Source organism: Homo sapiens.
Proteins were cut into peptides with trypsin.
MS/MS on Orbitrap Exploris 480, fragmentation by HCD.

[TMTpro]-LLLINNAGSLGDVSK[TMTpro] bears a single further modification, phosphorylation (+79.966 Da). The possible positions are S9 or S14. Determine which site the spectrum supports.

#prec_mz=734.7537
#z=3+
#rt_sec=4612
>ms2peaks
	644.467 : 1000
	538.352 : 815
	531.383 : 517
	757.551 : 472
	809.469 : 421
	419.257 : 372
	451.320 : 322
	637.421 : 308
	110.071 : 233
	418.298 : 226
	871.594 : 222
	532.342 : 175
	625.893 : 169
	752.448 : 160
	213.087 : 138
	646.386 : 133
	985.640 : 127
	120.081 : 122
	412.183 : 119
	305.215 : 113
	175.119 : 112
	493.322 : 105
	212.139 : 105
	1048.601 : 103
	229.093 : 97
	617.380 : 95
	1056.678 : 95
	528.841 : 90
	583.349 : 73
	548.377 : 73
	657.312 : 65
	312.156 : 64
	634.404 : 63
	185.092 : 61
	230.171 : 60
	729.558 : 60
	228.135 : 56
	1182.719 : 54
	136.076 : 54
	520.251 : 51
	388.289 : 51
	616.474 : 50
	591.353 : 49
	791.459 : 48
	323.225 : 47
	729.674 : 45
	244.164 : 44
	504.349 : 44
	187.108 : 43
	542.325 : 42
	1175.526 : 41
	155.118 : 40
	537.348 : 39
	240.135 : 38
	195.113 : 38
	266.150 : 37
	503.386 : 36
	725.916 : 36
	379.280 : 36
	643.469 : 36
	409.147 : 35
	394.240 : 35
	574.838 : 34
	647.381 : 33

With the modification on S9 there is a fit to y2 at 538.352, y3 at 637.421 and y5 at 809.469; with it on S14 there is not. The residue carrying it is S9: [TMTpro]-LLLINNAGS[Phospho]LGDVSK[TMTpro].

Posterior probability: 0.99
Marked peaks:
451.320	y1
538.352	y2
637.421	y3
752.448	y4
809.469	y5
418.298	b1
531.383	b2
644.467	b3
757.551	b4
871.594	b5
985.640	b6
1056.678	b7
791.459	y5-H2O
1048.601	y8-H3PO4
1182.719	b9-H3PO4
503.386	a2
616.474	a3
729.558	a4
187.108	VS internal
228.135	IN internal
229.093	NN internal
409.147	AGS[Phospho]L internal
305.215	tag ion